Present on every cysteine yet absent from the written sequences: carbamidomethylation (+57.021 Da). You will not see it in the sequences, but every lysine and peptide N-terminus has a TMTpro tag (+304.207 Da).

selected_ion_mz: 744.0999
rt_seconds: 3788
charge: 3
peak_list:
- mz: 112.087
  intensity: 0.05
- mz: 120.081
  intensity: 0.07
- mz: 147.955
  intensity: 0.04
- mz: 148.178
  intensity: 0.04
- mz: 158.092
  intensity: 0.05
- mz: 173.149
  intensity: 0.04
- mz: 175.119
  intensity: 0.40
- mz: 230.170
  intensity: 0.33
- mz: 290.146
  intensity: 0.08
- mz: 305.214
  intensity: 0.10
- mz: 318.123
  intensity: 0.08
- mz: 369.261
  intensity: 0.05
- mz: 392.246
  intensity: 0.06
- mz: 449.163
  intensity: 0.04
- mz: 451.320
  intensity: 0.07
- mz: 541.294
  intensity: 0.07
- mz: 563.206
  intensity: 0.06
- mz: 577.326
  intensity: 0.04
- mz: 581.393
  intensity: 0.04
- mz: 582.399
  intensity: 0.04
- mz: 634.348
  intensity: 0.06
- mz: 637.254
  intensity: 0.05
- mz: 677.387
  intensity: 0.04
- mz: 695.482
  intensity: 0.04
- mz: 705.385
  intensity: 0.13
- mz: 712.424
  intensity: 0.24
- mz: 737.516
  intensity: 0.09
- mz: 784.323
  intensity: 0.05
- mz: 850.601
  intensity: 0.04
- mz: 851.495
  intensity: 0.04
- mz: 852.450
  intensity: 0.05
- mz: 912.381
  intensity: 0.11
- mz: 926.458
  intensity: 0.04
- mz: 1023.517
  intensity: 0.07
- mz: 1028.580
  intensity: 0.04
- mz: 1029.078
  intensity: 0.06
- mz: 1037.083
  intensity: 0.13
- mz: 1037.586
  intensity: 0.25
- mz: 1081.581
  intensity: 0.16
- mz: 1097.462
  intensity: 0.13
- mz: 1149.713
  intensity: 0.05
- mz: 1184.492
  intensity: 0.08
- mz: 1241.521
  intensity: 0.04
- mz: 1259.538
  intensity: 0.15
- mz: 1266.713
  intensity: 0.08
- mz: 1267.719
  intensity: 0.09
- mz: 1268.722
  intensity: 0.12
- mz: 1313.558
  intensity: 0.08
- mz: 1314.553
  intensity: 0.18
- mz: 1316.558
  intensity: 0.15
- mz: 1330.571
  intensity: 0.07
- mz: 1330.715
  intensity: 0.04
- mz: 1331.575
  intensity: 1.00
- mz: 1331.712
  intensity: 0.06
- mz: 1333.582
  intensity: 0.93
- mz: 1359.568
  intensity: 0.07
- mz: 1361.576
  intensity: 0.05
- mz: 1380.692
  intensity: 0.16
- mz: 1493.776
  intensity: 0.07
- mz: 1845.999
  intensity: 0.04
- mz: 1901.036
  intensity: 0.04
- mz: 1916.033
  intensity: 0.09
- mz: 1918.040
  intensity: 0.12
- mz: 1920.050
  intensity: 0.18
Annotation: 175.119: y1 +R, 290.146: y2 +D, 851.495: y4 +KE, 1081.581: y6 +TE, 541.294: y6 2+, 1380.692: y9 +PSD, 1493.776: y10 +L, 737.516: b1 +K, 369.261: b1 2+, 850.601: b2 +L, 1149.713: b5 +PSD, 158.092: y1-NH3, 112.087: imm R-NH3, 305.214: tag ion
Best candidate: KLPSDTEKEDR
Probability: 0.99
Modified residues: only the fixed ones
Molecular formula: C78[13C]21H167N19[15N]6O31
Explained intensity: 19%
Bonds covered: 6 of 10
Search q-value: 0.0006
Order not shown by the fragments: P3-D5, T6-E7, K8-E9

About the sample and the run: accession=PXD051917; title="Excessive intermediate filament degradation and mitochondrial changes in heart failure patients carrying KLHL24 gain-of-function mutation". Material from Homo sapiens was analysed. Digestion of the proteins employed trypsin. The spectra come from Orbitrap Exploris 480, and fragmentation was by HCD.